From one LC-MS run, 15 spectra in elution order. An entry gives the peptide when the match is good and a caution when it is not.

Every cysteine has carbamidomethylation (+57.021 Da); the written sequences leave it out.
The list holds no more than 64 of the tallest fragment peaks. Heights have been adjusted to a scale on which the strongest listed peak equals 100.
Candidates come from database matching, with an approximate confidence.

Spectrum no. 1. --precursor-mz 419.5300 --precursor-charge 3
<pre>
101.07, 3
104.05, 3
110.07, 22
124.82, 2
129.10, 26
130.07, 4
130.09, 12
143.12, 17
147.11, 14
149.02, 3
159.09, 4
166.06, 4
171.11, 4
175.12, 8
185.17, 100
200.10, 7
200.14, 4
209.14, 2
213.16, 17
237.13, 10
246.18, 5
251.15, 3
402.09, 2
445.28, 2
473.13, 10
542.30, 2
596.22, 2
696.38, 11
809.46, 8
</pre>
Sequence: unassigned
Measured neutral mass: 1255.568 Da

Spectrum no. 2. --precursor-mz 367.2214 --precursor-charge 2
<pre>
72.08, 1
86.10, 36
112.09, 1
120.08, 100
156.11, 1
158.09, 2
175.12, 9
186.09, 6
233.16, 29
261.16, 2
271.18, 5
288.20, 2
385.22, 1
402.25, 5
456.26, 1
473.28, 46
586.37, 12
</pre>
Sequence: FIAGAVR
How sure: fair
Measured neutral mass: 732.428 Da
Annotated peaks: immonium V at 72.08; immonium L/I at 86.10; immonium R-NH3 at 112.09; immonium F at 120.08; y1-NH3 at 158.09; y1 at 175.12; a2 at 233.16; b2 at 261.16; y4-NH3 at 385.22; y4 at 402.25; y5-NH3 at 456.26; y5 at 473.28; y6 at 586.37

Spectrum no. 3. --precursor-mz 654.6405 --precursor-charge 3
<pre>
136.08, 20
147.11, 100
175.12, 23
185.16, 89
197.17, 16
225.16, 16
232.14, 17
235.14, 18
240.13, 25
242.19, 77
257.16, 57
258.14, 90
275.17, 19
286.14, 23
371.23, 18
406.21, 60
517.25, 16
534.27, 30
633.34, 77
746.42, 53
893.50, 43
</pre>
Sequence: unidentified
Measured neutral mass: 1960.900 Da

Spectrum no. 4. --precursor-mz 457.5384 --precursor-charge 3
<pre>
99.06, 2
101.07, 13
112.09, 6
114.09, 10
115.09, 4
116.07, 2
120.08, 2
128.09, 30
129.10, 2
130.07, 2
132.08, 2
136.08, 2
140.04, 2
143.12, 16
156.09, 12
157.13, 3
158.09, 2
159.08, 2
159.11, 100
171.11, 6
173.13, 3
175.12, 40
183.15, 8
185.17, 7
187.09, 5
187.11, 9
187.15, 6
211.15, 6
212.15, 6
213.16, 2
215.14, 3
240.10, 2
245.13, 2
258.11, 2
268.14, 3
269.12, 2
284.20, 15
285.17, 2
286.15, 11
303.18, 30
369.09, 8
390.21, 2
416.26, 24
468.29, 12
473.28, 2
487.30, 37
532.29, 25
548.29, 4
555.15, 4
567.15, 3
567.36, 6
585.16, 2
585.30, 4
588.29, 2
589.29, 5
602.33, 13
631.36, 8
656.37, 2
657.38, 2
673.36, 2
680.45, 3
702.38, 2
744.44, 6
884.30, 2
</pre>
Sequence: no peptide assigned
Measured neutral mass: 1369.593 Da

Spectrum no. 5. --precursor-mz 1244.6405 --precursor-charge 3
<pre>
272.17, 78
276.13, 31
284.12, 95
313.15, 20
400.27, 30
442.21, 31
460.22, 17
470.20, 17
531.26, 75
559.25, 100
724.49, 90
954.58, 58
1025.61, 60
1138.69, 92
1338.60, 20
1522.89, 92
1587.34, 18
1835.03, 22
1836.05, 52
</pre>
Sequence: no peptide assigned
Measured neutral mass: 3730.900 Da

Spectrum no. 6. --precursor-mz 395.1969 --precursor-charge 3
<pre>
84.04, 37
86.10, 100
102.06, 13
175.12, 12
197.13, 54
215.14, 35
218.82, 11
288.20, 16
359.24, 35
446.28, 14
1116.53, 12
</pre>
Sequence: TLDAHDADGIR
How sure: tentative
Measured neutral mass: 1182.569 Da
Annotated peaks: immonium L/I at 86.10; y1 at 175.12; b2-H2O at 197.13; b2 at 215.14; y2 at 288.20

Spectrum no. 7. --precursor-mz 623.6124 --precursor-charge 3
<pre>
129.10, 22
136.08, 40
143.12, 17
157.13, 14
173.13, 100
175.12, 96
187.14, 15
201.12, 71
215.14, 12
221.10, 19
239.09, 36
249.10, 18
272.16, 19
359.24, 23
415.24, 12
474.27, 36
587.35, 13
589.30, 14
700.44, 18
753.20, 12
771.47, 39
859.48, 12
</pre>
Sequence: none found
Measured neutral mass: 1867.815 Da

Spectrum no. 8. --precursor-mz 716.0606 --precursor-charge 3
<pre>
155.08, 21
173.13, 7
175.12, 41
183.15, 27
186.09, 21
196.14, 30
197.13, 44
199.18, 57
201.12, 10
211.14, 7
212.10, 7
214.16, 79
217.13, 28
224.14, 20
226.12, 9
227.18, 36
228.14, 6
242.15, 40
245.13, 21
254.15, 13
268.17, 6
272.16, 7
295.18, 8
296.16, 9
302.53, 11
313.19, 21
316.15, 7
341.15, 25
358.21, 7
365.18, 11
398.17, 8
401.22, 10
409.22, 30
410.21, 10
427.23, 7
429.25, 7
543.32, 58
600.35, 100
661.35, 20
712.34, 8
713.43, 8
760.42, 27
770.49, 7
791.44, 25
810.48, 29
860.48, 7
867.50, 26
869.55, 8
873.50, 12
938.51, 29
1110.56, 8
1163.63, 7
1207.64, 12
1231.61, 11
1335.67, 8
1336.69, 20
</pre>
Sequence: no peptide assigned
Measured neutral mass: 2145.160 Da
Part of the spectrum fits: ILIADHQFPGADGPLGPTAVR (3+, m/z 715.72): y1 at 175.12; b2 at 227.18; y5 at 543.32; y6 at 600.35; y7 at 713.43; b7 at 791.44; y8 at 810.48; y9 at 867.50; b8 at 938.51; y13 at 1207.64; b13 at 1335.67

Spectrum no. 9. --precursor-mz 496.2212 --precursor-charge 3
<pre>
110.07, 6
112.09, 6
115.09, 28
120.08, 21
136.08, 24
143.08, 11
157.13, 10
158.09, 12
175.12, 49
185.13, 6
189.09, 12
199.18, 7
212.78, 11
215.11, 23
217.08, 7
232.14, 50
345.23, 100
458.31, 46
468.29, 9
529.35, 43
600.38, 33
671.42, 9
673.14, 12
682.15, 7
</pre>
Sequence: no reliable match
Measured neutral mass: 1485.642 Da

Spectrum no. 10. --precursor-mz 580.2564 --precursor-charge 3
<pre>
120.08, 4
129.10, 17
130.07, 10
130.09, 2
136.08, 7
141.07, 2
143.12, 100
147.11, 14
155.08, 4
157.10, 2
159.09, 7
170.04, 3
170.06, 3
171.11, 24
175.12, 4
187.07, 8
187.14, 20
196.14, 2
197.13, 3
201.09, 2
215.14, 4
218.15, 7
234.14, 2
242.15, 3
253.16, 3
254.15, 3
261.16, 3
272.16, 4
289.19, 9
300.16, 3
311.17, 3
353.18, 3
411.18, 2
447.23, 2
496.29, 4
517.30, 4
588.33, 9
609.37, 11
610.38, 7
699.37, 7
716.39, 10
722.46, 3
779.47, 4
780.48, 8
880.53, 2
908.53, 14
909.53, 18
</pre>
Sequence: unknown
Measured neutral mass: 1737.747 Da
Part of the spectrum fits: LRPELLGEIQAEVAAK (3+, m/z 579.67): y1 at 147.11; y2 at 218.15; y3 at 289.19; b4 at 496.29; y5 at 517.30; y6 at 588.33; b5 at 609.37; y7 at 716.39; b6 at 722.46; b8 at 908.53

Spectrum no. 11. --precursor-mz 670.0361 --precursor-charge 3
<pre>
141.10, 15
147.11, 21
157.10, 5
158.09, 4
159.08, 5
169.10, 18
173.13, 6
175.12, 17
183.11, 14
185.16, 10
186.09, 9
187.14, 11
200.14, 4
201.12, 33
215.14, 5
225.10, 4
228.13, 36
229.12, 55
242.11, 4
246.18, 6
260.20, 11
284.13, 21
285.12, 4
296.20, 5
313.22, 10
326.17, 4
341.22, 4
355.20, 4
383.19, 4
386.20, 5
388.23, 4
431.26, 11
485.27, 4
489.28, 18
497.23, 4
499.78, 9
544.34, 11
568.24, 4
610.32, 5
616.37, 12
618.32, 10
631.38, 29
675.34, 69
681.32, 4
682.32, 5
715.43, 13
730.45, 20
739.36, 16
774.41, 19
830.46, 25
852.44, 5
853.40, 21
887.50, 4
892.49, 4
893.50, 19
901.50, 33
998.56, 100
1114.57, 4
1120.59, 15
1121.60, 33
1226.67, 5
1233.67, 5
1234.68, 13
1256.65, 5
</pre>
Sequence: GGLIVISHDVELVGETVNR selected as M+1
How sure: good
Mods: none; Calculated mass: 2006.0797 Da; Measured neutral mass: 2007.086 Da (M+1 peak); Residues the ladder does not order: G1-L3, V5-D9, V10-E11, V17-N18
Annotated peaks: y1-NH3 at 158.09; y1 at 175.12; a3 at 200.14; b3 at 228.13; a4 at 313.22; b4 at 341.22; y3 at 388.23; y4 at 489.28; y9-H2O^2 at 499.78; y5 at 618.32; y6 at 675.34; y7 at 774.41; y8 at 887.50; b9 at 892.49; b9+i at 893.50; b11 at 1120.59; b11+i at 1121.60; b12 at 1233.67; b12+i at 1234.68

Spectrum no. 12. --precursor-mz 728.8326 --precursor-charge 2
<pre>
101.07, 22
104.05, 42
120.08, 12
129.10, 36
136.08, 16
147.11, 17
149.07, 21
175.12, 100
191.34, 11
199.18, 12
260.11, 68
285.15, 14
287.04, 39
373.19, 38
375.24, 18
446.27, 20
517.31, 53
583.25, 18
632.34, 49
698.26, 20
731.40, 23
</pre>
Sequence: unassigned
Measured neutral mass: 1455.651 Da

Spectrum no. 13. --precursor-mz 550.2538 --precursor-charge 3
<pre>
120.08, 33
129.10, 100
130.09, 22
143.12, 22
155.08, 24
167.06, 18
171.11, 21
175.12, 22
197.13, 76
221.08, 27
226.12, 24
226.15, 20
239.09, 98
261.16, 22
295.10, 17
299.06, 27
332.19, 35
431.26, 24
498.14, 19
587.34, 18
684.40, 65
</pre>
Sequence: no peptide assigned
Measured neutral mass: 1647.740 Da

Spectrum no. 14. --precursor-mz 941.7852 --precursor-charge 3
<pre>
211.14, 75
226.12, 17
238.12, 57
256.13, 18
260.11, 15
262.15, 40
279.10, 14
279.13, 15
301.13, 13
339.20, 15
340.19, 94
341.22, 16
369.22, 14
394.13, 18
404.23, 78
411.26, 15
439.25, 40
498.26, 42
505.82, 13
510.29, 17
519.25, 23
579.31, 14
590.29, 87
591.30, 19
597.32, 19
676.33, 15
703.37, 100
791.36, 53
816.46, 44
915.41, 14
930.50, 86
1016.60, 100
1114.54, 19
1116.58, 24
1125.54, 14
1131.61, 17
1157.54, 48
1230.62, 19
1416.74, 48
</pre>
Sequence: unassigned
Measured neutral mass: 2822.334 Da
Part of the spectrum fits: YDDYNGPRPALAAGMNWNLLADASAR (3+, m/z 941.44): b2 at 279.10; b3 at 394.13; y4 at 404.23; y5 at 519.25; y6 at 590.29; y7 at 703.37; y8 at 816.46; y9 at 930.50; y10 at 1116.58; y11 at 1230.62

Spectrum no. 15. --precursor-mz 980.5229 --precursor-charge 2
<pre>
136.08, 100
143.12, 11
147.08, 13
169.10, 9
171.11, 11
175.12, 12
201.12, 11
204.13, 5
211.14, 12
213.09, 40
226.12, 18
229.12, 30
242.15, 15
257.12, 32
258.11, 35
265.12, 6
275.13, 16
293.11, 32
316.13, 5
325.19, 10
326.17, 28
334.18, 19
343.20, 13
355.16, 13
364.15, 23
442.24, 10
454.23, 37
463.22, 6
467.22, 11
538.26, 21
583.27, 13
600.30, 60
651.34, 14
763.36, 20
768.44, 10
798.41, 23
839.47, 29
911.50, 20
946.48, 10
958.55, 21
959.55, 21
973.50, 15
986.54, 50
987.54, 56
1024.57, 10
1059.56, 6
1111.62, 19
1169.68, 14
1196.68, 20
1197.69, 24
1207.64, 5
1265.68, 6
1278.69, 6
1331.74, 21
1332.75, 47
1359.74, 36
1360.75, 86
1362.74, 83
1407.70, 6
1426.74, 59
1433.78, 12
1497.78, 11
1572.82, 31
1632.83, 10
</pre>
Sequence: no peptide assigned
Measured neutral mass: 1959.031 Da

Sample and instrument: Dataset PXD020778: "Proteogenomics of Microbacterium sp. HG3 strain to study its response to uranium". The specimen is from Microbacterium sp. Sample details: strain: HG3. Proteolytic enzyme: trypsin. Mass spectrometer used: Q Exactive HF.